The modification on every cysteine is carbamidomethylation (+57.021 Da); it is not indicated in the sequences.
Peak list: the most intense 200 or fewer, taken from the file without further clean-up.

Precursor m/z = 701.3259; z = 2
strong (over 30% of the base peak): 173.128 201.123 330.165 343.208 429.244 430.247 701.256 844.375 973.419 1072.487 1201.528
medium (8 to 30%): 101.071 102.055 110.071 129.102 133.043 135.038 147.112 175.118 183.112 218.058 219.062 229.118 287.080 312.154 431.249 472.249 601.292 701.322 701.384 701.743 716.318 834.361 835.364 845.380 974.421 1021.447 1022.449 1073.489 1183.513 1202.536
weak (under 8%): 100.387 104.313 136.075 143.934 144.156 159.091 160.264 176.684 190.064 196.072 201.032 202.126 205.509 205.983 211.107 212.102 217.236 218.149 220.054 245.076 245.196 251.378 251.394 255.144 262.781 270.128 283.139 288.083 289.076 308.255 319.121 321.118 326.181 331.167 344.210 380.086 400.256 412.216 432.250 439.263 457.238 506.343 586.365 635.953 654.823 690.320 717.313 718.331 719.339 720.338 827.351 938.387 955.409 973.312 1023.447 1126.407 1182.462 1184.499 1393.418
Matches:
1) TVEVEQDEEPAR - firm, 99%
Calculated monoisotopic mass: 1400.6420 Da
Explained intensity: 58%
Precursor neutral mass: 1400.637 Da
Order taken from the database: T1-V2, P10-A11
Labelled peaks: 101.071 is imm Q; 102.055 is imm E; 173.128 is a(2); 175.118 is y(1); 183.112 is b(2)-H2O; 201.123 is b(2); 202.126 is b(2) isotope; 211.107 is int. VE-H2O; 229.118 is int. VE; 245.076 is int. DE; 312.154 is b(3)-H2O; 326.181 is y(3)-NH3; 330.165 is b(3); 331.167 is b(3) isotope; 343.208 is y(3); 344.210 is y(3) isotope; 472.249 is y(4); 601.292 is y(5); 701.322 is precursor(2+); 716.318 is y(6); 827.351 is y(7)-NH3; 844.375 is y(7); 845.380 is y(7) isotope; 955.409 is y(8)-H2O; 973.419 is y(8); 974.421 is y(8) isotope; 1072.487 is y(9); 1073.489 is y(9) isotope; 1183.513 is y(10)-H2O; 1184.499 is y(10)-NH3; 1201.528 is y(10); 1202.536 is y(10) isotope

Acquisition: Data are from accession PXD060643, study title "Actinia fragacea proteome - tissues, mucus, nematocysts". Sample from Actinia fragacea. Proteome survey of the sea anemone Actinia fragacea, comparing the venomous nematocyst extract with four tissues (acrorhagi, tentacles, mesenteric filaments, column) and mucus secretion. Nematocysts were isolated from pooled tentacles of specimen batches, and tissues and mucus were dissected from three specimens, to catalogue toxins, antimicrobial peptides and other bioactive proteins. Conditions of this sample: extract: SDT buffer protein extract, trypsin digest. Proteins were digested with trypsin. Instrument | Q Exactive HF.